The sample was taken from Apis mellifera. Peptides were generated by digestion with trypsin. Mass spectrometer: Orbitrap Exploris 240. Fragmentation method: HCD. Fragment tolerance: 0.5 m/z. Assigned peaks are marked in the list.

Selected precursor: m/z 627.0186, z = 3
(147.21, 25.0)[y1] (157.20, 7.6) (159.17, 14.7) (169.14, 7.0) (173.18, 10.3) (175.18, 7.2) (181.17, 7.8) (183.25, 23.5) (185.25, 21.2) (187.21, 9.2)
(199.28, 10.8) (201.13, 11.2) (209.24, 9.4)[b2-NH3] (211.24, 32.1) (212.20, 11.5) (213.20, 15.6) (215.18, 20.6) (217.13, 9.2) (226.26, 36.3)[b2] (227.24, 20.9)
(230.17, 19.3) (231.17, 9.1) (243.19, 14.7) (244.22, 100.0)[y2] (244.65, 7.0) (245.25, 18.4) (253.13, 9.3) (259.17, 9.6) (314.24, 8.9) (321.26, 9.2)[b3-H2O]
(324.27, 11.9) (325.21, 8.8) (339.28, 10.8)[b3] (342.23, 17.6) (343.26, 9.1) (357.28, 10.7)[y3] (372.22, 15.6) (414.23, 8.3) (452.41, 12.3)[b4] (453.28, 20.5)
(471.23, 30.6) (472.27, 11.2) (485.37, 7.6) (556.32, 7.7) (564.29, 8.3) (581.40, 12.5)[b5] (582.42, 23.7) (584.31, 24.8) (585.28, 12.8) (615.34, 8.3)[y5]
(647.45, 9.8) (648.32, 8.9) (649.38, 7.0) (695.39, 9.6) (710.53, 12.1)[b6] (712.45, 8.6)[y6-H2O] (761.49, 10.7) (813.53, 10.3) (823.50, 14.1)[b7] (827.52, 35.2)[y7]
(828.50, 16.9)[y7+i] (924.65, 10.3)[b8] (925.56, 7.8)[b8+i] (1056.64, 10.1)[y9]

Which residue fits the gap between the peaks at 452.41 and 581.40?
The separation is 128.99, consistent with glutamate (E) at residue mass 129.04.

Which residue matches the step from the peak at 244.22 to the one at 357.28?
Difference 113.06, in line with leucine or isoleucine (L/I) (residue mass 113.08).

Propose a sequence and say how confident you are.
KPLIEEITKPDEEIPK, 99%

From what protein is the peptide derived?
Nucleolar protein 58 (413935, A0A7M7GVE0), residues 450 to 465.

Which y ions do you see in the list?
y1, y2, y3, y5, y7 and y9.

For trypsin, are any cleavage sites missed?
Missed sites: 0.

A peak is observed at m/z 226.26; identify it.
The signal at m/z 226.26 is annotated b2: the first 2 residues (KP), charge 1+.